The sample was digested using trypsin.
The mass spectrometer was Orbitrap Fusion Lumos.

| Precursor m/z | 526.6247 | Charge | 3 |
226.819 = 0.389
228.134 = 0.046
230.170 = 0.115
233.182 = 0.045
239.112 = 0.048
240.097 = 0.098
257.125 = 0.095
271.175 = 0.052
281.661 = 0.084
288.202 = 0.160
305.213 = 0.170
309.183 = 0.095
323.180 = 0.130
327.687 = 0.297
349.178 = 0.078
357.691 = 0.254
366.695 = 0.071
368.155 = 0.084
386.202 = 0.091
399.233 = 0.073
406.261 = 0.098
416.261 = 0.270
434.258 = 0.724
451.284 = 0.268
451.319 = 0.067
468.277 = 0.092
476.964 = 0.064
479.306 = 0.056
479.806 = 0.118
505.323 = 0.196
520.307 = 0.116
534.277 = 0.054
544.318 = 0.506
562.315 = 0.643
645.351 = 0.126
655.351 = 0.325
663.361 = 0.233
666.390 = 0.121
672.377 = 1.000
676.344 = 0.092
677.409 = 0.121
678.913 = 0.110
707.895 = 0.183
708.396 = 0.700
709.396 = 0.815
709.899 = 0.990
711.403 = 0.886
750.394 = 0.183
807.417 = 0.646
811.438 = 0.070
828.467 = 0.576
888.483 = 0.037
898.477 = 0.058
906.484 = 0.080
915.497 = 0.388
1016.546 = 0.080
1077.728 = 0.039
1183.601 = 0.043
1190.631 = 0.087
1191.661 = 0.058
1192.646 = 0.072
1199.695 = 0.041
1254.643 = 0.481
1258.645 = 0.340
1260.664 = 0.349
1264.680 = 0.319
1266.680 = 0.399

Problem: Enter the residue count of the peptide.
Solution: 11 residues.

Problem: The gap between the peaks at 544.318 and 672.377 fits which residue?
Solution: A residue mass of 128.059, that of glutamine (Q), matches the observed gap of 128.059.

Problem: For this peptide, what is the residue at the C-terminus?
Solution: R, that is, arginine.

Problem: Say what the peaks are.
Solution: 288.202 -> y2, 416.261 -> y3, 544.318 -> y4, 672.377 -> y5, 828.467 -> y7, 915.497 -> y8, 1016.546 -> y9, 434.258 -> b1, 562.315 -> b2, 663.361 -> b3, 750.394 -> b4, 807.417 -> b5, 906.484 -> b6, 271.175 -> y2-17, 399.233 -> y3-17, 655.351 -> y5-17, 811.438 -> y7-17, 898.477 -> y8-17, 645.351 -> b3-18, 406.261 -> a1, 228.134 -> int(VQ), 257.125 -> int(QQ), 305.213 -> tag ion

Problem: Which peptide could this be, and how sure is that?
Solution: [TMTpro]-EQTSGVQQQIR - 0.99

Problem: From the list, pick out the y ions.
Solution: y2, y3, y4, y5, y7, y8 and y9.

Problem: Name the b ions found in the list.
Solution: b1, b2, b3, b4, b5 and b6.